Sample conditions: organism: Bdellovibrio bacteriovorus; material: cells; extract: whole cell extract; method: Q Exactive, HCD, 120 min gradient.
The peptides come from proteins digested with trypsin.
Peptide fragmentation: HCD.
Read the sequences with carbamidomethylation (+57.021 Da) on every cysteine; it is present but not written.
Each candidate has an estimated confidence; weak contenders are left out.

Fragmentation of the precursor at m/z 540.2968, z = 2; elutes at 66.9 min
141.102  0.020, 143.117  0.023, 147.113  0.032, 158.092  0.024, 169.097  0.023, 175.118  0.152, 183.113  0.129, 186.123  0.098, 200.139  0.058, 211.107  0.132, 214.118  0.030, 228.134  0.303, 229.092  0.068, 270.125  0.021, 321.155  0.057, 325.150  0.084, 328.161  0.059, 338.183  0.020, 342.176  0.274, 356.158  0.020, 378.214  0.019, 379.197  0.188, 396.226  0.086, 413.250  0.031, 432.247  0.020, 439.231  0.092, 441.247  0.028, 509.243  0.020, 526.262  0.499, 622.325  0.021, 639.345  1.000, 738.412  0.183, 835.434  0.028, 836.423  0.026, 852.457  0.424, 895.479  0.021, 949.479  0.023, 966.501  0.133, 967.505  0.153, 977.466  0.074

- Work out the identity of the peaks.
  175.118 (y1); 338.183 (y2); 439.231 (y3); 526.262 (y4); 639.345 (y5); 738.412 (y6); 852.457 (y7); 966.501 (y8); 228.134 (b2); 342.176 (b3); 441.247 (b4); 158.092 (y1-NH3); 321.155 (y2-NH3); 509.243 (y4-NH3); 622.325 (y5-NH3); 835.434 (y7-NH3); 949.479 (y8-NH3); 211.107 (b2-NH3); 325.150 (b3-NH3); 200.139 (a2); 413.250 (a4); 186.123 (NV-CO internal); 214.118 (NV internal); 229.092 (NN internal); 328.161 (NNV internal); 967.505 (y8 13C)

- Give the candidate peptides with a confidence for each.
  LNNVISTYR [99%]

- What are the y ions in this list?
  y1, y2, y3, y4, y5, y6, y7 and y8.

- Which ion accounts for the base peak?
  The peak at m/z 639.345 comes from y5, that is, the last 5 residues (ISTYR), charge 1+.